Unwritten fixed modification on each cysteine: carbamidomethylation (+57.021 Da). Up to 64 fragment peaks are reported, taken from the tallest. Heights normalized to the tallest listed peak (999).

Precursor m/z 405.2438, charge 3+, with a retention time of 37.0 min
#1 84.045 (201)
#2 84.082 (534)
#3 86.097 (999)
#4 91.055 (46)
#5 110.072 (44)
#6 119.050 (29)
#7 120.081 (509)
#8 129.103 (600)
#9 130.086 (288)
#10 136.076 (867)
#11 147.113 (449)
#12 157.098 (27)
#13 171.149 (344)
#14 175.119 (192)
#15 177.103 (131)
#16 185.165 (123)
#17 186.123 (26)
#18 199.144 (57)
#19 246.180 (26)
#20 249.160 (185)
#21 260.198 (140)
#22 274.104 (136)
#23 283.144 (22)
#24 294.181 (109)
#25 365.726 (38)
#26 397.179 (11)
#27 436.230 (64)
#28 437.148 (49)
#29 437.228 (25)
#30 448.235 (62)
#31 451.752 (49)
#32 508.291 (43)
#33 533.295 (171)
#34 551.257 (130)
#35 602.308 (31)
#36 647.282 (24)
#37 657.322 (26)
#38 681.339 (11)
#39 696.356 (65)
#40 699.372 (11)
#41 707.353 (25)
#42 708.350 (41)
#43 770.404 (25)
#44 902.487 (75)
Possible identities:
  VVLGDGKEVAVK (very likely)
Elemental formula: C54H96N14O17
Explained intensity: 52%
Bond coverage: 5 of 11
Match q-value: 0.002
Precursor neutral mass: 1212.710 Da
Stretches of unproven order: G4-D5, G6-A10
Peak assignments:
84.05: Imm-E-H2O
84.08: Imm-K-NH3
86.10: Imm-L/I
129.10: y1-H2O
130.09: y1-NH3
147.11: y1
171.15: a2
199.14: b2
246.18: y2
365.73: y7++
451.75: y9++
508.29: y10++
902.49: y9

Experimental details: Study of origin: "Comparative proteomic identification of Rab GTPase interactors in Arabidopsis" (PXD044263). Sample species: Arabidopsis thaliana. The peptides come from proteins digested with trypsin. Note that the instrument was Q Exactive.